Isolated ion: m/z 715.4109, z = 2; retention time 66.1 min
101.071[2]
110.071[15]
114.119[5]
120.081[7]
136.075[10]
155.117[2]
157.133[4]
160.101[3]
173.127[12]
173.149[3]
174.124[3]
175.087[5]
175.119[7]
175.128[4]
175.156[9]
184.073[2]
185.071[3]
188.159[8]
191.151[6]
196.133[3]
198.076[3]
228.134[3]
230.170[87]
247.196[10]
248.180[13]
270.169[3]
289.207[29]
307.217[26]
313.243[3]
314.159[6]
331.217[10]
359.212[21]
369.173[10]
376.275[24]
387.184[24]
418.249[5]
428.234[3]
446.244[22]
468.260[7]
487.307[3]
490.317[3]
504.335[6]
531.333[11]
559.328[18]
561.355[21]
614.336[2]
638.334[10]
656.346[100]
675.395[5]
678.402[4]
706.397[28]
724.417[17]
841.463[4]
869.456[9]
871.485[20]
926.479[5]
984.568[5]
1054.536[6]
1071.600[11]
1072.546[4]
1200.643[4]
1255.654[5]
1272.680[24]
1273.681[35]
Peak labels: 376.275 is y1 +K[+229.1629] | 504.335 is y2 +Q | 561.355 is y3 +G | 724.417 is y4 +Y | 871.485 is y5 +F | 984.568 is y6 +I | 1071.600 is y7 +S | 359.212 is b1 +[+229.1629]-E | 446.244 is b2 +S | 559.328 is b3 +I | 706.397 is b4 +F | 869.456 is b5 +Y | 926.479 is b6 +G | 1054.536 is b7 +Q | 487.307 is y2-NH3 | 428.234 is b2-H2O | 331.217 is a1 | 418.249 is a2 | 531.333 is a3 | 678.402 is a4 | 841.463 is a5 | 101.071 is immonium Q | 120.081 is immonium F | 136.075 is immonium Y | 230.170 is tag ion
Peptide candidates:
1. [+229.1629]-ESIFYGQK[+229.1629]: 0.99
Calculated mass: 1428.8019 Da
Mass error: +3.8 ppm
Bonds covered: 7 of 7
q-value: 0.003
Specificity: one end was not made by the enzyme

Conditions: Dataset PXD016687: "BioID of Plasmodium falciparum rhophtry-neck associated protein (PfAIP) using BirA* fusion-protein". The origin of the sample is Plasmodium falciparum. The digesting enzyme was trypsin.